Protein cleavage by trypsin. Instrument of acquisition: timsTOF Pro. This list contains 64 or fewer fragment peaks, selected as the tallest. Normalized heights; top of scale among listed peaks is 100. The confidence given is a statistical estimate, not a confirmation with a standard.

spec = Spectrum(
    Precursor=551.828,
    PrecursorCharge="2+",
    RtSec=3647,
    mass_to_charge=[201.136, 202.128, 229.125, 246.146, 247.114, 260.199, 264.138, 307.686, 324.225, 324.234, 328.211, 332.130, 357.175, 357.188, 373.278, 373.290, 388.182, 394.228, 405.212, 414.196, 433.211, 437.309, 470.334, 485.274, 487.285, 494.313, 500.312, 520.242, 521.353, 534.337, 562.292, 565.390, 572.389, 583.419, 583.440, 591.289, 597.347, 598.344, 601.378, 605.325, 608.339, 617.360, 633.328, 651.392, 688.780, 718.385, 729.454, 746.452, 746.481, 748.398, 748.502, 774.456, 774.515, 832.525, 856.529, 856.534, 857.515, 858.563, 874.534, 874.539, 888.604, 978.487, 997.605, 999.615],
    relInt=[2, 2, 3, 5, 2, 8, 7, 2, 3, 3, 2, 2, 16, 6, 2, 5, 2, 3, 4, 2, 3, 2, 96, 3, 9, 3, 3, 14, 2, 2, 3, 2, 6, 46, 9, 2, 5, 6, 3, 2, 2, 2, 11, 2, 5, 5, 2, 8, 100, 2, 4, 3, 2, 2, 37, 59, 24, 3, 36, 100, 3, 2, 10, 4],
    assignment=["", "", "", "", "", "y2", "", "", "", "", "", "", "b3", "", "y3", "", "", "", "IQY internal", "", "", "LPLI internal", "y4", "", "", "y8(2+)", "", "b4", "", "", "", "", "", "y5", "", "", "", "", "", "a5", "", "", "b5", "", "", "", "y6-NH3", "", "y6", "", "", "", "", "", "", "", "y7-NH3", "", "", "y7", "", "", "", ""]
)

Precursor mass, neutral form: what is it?
Result 1101.641 Da; calc: (m/z − 1.00728) × 2.

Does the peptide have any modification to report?
No, none to report.

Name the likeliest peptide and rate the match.
* DIQYLPLIK | 0.99

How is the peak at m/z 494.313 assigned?
Ion: y8(2+). m/z: 494.313. Corresponds to the last 8 residues (IQYLPLIK), charge 2+.

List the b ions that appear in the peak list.
b3, b4 and b5.

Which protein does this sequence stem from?
Fibrinogen alpha chain (FGA, P02672), residues 220 to 228.

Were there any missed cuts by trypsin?
No missed sites.